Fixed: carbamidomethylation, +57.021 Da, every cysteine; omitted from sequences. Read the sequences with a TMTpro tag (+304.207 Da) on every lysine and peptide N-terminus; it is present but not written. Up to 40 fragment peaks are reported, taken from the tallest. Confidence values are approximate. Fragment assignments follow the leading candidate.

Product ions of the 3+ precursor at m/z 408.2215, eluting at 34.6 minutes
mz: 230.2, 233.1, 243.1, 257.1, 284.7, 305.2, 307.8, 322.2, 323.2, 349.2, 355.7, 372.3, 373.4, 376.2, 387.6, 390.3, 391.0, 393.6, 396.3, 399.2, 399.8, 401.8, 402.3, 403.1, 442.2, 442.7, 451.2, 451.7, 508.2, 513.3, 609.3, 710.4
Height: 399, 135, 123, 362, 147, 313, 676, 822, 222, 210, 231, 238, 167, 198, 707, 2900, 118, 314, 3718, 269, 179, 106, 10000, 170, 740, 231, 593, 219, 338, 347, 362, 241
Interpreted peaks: 307.8 = b3 2+; 322.2 = y2; 349.2 = b4-H2O 2+; 355.7 = y6 2+; 376.2 = b1; 402.3 = parent-H2O 3+; 442.2 = b6-H2O 2+; 508.2 = y4; 513.3 = b2; 609.3 = y5; 710.4 = y6
Ranking:
1) AHTTGEFR [99%]
Modified residues: only the fixed ones; Molecular formula: C47[13C]7H84N14[15N]2O16; Calculated monoisotopic mass: 1221.6427 Da; Share of listed intensity explained: 55%; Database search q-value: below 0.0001; From protein: Putative thioesterase (KY5_7339, A0A291QLE5); Protein's organism: Streptomyces formicae; Order taken from the database: G5-E6, F7-R8

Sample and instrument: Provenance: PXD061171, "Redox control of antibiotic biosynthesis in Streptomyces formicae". The sample is from Streptomyces formicae. Sample details: material: whole-cell biomass; medium: SFM agar; time: 5 days growth. Protein digestion was performed with trypsin. Run on Orbitrap Eclipse, fragmented with CID. The fragment scans are low resolution (about ±0.5 m/z).